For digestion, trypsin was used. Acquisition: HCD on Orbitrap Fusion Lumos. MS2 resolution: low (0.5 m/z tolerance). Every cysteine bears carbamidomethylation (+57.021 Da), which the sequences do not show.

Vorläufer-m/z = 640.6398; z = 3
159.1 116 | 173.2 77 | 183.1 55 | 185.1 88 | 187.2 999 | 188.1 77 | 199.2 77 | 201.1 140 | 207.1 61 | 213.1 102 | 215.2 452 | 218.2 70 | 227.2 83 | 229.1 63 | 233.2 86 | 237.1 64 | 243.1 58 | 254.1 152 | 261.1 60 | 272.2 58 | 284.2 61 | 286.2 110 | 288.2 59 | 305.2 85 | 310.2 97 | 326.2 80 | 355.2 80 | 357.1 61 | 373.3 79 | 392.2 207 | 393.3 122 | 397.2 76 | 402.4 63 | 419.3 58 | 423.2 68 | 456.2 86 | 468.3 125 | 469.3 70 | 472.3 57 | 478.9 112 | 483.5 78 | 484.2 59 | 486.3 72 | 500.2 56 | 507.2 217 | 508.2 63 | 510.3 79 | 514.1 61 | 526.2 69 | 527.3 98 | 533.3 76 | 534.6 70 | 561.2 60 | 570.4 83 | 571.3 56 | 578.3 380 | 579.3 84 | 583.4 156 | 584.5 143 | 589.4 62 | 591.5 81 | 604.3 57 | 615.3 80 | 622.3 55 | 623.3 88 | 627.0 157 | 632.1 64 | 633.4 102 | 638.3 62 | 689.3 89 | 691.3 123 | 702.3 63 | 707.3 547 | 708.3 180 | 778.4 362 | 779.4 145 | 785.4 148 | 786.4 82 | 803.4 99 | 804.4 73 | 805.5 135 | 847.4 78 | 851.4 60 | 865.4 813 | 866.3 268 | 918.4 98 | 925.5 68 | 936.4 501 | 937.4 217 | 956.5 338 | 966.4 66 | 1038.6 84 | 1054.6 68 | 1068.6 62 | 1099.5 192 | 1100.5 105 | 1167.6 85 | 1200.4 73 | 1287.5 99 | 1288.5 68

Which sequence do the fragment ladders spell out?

The precursor's neutral mass is 1918.898 Da, given m/z 640.6398 and charge 3+.

y-ion ladder, read starting at the C-terminus, from H2O plus a proton (19.018):
y2 218.2: +199.2 = a gap that fits A + K/Q (order open)
y3 305.2: +87.0 = S
y4 392.2: +87.0 = S
y5 507.2: +115.0 = D
y6 578.3: +71.1 = A
y7 707.3: +129.0 = E
y8 778.4: +71.1 = A
y9 865.4: +87.0 = S
y10 936.4: +71.0 = A
y11 1099.5: +163.1 = Y
y12 1200.4: +100.9 = T
y13 1287.5: +87.1 = S
Going from the last y ion to the whole peptide (MH+): 632.4 = residues not identified by this step

From a start of one proton (1.007), the b ions read from the N-terminal end:
b2 215.2: +214.2 = a gap that fits D + V, or L/I + T (order open)
b3 286.2: +71.0 = A
b4 373.3: +87.1 = S
b5 486.3: +113.0 = L/I
b6 633.4: +147.1 = F

From these steps alone: <214.2>ASLFSTYASAEADSS<199.2>. Read L as L or I.

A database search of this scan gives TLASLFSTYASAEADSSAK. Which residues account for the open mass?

214.2: TL, 214.132 by calculation
199.2: AK, 199.132 by calculation
Calculated mass 1918.916 Da; observed 1918.898 Da.

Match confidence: probable, 90%
What each peak is:
- 187.2: a2
- 865.4: y9
- 707.3: y7
- 936.4: y10
- 215.2: b2
- 578.3: y6
- 778.4: y8
- 866.3: y9 iso1
- 507.2: y5
- 937.4: y10 iso1
- 392.2: y4
- 1099.5: y11
- 708.3: y7 iso1
- 254.1: y5^2+
- 779.4: y8 iso1
- 201.1: y2-NH3
- 468.3: b5-H2O
- 286.2: b3
- 1100.5: y11 iso1
- 633.4: b6
- 803.4: b8-H2O
- 1287.5: y13
- 918.4: y10-H2O
- 689.3: y7-H2O
- 305.2: y3
- 579.3: y6 iso1
- 615.3: b6-H2O
- 355.2: b4-H2O
- 373.3: b4
- 847.4: y9-H2O
- 1200.4: y12
- 486.3: b5
- 218.2: y2
- 1288.5: y13 iso1
- 508.2: y5 iso1
- 288.2: y3-NH3